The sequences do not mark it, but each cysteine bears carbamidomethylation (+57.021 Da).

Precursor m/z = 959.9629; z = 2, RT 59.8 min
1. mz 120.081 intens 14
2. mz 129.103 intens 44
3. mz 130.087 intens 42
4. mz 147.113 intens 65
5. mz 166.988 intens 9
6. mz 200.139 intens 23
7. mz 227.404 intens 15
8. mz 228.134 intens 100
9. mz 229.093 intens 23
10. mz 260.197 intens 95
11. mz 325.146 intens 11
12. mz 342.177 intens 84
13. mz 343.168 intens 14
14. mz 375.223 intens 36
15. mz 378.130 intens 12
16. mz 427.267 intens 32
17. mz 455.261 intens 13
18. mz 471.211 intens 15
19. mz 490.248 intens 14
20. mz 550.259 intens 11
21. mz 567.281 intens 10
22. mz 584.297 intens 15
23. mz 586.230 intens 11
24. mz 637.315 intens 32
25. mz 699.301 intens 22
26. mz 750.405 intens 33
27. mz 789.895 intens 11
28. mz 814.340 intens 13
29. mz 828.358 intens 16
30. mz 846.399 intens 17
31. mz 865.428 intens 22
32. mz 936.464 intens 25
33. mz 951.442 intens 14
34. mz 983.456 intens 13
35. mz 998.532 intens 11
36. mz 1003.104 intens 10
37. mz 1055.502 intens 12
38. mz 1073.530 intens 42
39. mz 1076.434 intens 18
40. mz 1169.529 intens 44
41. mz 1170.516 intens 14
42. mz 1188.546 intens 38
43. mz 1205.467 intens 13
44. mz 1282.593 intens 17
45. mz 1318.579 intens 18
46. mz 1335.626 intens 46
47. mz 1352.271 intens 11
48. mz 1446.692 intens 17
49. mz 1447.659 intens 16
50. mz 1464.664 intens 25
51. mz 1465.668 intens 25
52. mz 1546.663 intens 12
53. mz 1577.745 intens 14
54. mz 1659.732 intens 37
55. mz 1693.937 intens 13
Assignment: LNNLEFDHADIFDDLK
Confidence: firm, 99%
Lower-ranked matches: none
Modified residues: none
Monoisotopic mass: 1917.9109 Da
Precursor error: +0.2 ppm
Intensity explained: 80%
Bonds covered: 14 of 15
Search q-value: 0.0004
Order not shown by the fragments: L1-N2
What each peak is:
- b2, 228.134
- y2, 260.197
- b3, 342.177
- y1, 147.113
- y11, 1335.626
- y1-H2O, 129.103
- b10, 1169.529
- y1-NH3, 130.087
- y9, 1073.530
- y10, 1188.546
- b14, 1659.732
- y3, 375.223
- y6, 750.405
- y5, 637.315
- a4, 427.267
- y12 iso1, 1465.668
- y8, 936.464
- y12, 1464.664
- int. NN, 229.093
- a2, 200.139
- y7, 865.428
- y11-NH3, 1318.579
- b11, 1282.593
- b7, 846.399
- b5, 584.297
- immonium F, 120.081
- y4, 490.248
- y13, 1577.745
- p-NH3^2, 951.442
- b4, 455.261
- b8, 983.456
- int. FDD, 378.130
- y9-H2O, 1055.502
- b3-NH3, 325.146
- b5-NH3, 567.281

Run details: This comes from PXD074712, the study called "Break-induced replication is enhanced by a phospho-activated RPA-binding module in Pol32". The study covers Escherichia coli and Saccharomyces cerevisiae. The sample: material: recombinant Trx-Pol32 RBM (aa 248-264) fusion protein expressed in E. coli; treatment: in vitro kinase reaction with TAP-tagged Cdc7. Enzyme used for proteolysis: trypsin. Acquisition: HCD on Orbitrap Exploris 480.